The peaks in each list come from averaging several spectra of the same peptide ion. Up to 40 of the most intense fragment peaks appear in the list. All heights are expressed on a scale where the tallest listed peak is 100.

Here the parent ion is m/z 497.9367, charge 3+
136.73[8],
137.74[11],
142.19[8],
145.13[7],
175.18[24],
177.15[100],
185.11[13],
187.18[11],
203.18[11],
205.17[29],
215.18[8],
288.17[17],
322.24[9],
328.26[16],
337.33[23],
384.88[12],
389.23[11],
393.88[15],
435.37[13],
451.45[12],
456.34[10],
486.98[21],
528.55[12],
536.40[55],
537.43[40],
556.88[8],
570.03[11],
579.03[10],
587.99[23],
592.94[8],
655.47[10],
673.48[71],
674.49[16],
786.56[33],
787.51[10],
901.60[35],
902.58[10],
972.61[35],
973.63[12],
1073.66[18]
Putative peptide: GFLTTADIHTLFR
Estimated probability: 99%
Mods: none | Theoretical neutral mass: 1490.7882 Da | Intensity explained: 77% | Backbone bonds with an ion: 11 of 12
Ions assigned:
175.18,y1
177.15,a2
187.18,b2-H2O
205.17,b2
322.24,y2
337.33,y5 2+
384.88,y6-H2O 2+
393.88,y6 2+
435.37,y3
451.45,y7 2+
486.98,y8 2+
528.55,y9-H2O 2+
536.40,y4
579.03,y10-H2O 2+
587.99,y10 2+
655.47,y5-H2O
673.48,y5
674.49,y5 13C
786.56,y6
787.51,y6 13C
901.60,y7
902.58,y7 13C
972.61,y8
973.63,y8 13C
1073.66,y9

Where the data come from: Sample source (organism): Zea mays. The spectra were recorded with HCD fragmentation. Fragments were measured at unit resolution, so match them within 0.5 m/z.